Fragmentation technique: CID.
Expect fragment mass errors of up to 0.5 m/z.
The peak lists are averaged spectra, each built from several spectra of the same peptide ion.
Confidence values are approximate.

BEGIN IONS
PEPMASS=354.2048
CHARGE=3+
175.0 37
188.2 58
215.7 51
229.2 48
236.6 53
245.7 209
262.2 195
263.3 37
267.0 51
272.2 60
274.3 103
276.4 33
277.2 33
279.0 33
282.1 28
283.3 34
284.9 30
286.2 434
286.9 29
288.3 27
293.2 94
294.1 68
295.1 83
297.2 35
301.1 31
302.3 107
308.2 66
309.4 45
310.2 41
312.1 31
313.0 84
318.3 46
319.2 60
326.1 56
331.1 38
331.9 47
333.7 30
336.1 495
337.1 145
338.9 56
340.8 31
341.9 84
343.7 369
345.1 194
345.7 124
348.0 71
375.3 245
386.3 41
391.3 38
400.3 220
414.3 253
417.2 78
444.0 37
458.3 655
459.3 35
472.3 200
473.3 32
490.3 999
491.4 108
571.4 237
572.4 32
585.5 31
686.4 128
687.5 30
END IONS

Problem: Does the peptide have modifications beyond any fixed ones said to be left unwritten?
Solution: No, none.

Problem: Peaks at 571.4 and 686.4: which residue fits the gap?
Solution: The observed gap, 115.0, agrees with the residue mass of aspartate (D), 115.0.

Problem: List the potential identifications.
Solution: KESILDLSR
Conf.: very strong, 99%

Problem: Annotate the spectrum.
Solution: {"y(4) 2+": 245.7, "y(2)": 262.2, "b(5) 2+": 286.2, "y(5)-H2O 2+": 293.2, "y(5) 2+": 302.3, "b(6) 2+": 343.7, "b(3)": 345.1, "y(3)": 375.3, "b(7) 2+": 400.3, "b(4)": 458.3, "b(4) iso1": 459.3, "y(4)-H2O": 472.3, "y(4)": 490.3, "y(4) iso1": 491.4, "b(5)": 571.4, "b(5) iso1": 572.4, "b(6)": 686.4, "b(6) iso1": 687.5}

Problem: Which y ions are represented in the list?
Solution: y2, y3, y4 and y5.